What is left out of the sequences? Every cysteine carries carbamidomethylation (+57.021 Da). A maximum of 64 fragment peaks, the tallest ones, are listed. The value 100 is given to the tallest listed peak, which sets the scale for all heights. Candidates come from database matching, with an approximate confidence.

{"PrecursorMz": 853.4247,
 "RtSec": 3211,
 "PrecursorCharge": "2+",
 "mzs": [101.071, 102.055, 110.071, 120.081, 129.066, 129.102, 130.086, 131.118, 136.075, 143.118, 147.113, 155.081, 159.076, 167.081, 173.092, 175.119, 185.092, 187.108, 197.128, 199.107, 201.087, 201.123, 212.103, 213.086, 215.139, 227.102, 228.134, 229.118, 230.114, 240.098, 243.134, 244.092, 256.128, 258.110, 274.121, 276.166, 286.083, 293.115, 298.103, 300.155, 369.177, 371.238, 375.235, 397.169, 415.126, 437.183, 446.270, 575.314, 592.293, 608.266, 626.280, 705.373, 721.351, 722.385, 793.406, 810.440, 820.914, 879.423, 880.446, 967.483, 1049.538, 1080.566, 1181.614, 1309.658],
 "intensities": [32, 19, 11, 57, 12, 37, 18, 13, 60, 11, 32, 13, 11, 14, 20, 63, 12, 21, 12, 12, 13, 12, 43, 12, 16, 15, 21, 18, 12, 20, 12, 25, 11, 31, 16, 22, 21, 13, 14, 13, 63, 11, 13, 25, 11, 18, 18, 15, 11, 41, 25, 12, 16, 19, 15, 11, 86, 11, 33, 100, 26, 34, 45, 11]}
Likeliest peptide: (pyro)-QADVQTLSSAFEAVTR
Match confidence: firm, 99%
Competing matches: none found
Elemental formula: C73H116N20O27; Matched intensity: 46%; Protein's organism: Homo sapiens; Precursor neutral mass: 1704.835 Da; Order not shown by the fragments: Q1-D3, S9-A10
Fragment ions: 101.071 [imm(Q)]; 102.055 [imm(E)]; 120.081 [imm(F)]; 155.081 [a2]; 175.119 [y1]; 276.166 [y2]; 298.103 [b3]; 300.155 [int. EAV]; 369.177 [a4]; 375.235 [y3]; 397.169 [b4]; 446.270 [y4]; 575.314 [y5]; 608.266 [b6-H2O]; 626.280 [b6]; 721.351 [b7-H2O]; 722.385 [y6]; 880.446 [y8]; 967.483 [y9]; 1080.566 [y10]; 1181.614 [y11]; 1309.658 [y12]

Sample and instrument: The sample analysed here came from Homo sapiens. Sample details: run type: fraction series; material: post-mortem brain tissue; clinical group: dementia; fraction: ERLIC fraction 11. The peptides come from proteins digested with trypsin. Fragmentation = HCD.